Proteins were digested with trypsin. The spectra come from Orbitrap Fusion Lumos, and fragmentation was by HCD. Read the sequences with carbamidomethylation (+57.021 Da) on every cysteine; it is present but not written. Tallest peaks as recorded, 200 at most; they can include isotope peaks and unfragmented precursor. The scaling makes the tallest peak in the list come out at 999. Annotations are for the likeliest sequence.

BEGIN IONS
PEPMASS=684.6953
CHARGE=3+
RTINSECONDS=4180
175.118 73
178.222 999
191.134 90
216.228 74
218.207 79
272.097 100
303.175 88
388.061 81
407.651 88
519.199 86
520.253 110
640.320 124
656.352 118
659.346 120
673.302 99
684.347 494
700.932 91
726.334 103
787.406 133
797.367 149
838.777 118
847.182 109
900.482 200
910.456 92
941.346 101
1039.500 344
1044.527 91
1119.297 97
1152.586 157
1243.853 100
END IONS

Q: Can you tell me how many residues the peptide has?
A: 18 residues.

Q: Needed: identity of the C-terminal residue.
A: Residue: arginine (R).

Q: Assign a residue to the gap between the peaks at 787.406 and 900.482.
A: Delta = 113.076; match: leucine or isoleucine (L/I) (residue mass 113.084).

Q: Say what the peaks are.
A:
175.12  y1
303.18  y3
659.35  y6
787.41  y7
900.48  y8
726.33  b6
797.37  b7
910.46  b8
1039.50  b9
520.25  b9++
1152.59  b10

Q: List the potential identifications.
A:
#1 RDPEEVALELLQNELGAR	almost certain, 99%

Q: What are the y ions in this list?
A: y1, y3, y6, y7 and y8.

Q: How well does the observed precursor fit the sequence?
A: Theoretical m/z = 684.6955, thus error = -0.3 ppm.

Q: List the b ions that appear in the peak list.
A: b6, b7, b8, b9 and b10.

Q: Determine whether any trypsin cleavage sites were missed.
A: 1; cleavage was missed after R1.